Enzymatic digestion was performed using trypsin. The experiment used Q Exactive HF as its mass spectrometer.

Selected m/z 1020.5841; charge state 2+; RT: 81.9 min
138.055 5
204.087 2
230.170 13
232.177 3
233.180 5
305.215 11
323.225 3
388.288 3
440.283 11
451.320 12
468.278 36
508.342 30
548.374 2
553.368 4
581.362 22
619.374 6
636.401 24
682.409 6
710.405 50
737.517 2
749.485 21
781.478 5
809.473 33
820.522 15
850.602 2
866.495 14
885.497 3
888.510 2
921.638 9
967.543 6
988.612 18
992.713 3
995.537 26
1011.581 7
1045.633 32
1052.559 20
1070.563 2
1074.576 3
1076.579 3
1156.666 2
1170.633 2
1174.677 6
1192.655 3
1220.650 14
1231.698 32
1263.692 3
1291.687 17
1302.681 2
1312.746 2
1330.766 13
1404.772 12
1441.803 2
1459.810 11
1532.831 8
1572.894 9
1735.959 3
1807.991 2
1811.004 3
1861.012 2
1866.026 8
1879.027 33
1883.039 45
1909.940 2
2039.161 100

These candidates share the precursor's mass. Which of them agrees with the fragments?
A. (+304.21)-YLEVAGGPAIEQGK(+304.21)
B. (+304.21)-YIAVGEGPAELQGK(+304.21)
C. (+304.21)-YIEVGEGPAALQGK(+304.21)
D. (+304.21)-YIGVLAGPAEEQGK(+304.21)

(+304.21)-YIEVGEGPAALQGK(+304.21), labeled C. Matched b and y ions per candidate: 13 for A, 11 for B, 23 for C and 9 for D.

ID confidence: 99%
Identified fragments: 710.41 b3 | 468.28 b1 | 809.47 b4 | 1045.63 y8 | 1231.70 y10 | 508.34 y2 | 995.54 b6 | 636.40 y3 | 581.36 b2 | 749.49 y4 | 1052.56 b7 | 988.61 y7 | 1291.69 b10 | 820.52 y5 | 1220.65 b9 | 866.50 b5 | 1330.77 y11 | 1404.77 b11 | 451.32 y1 | 305.22 whole tag | 1459.81 y12 | 440.28 a1 | 1572.89 y13 | 1532.83 b12 | 1011.58 precursor-H2O 2+ | 682.41 a3 | 619.37 y3-NH3 | 1174.68 y9 | 967.54 a6 | 781.48 a4 | 553.37 a2 | 1192.66 a9 | 1263.69 a10 | 1156.67 y9-H2O | 1441.80 y12-H2O | 1312.75 y11-H2O